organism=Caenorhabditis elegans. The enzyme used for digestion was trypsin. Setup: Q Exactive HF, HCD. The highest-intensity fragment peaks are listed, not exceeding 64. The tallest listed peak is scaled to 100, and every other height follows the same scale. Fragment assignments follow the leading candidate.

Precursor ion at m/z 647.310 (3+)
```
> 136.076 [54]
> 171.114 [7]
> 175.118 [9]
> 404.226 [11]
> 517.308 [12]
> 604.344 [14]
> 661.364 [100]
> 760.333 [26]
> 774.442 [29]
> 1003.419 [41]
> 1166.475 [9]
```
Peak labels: y1 +R (175.118), y4 +TGA (404.226), y5 +L (517.308), y6 +S (604.344), y7 +G (661.364), y8 +L (774.442), b6 (760.333), b8 +QD (1003.419), b9 +Y (1166.475), internal-LG (171.114), imm(Y) (136.076)
Putative peptide: KDC[Carbamidomethyl]NEIQDYLGSLTGAR (secure)
Modified residues: carbamidomethylation on C3 | Molecular formula: C80H130N24O30S | Monoisotopic mass: 1938.9105 Da | Explained intensity: 100% | Cleavages seen: 8 of 16 | Protein: Glutaredoxin-1 (glrx-10, Q9N456) | Order taken from the database: K1-I6, Q7-D8, T14-A16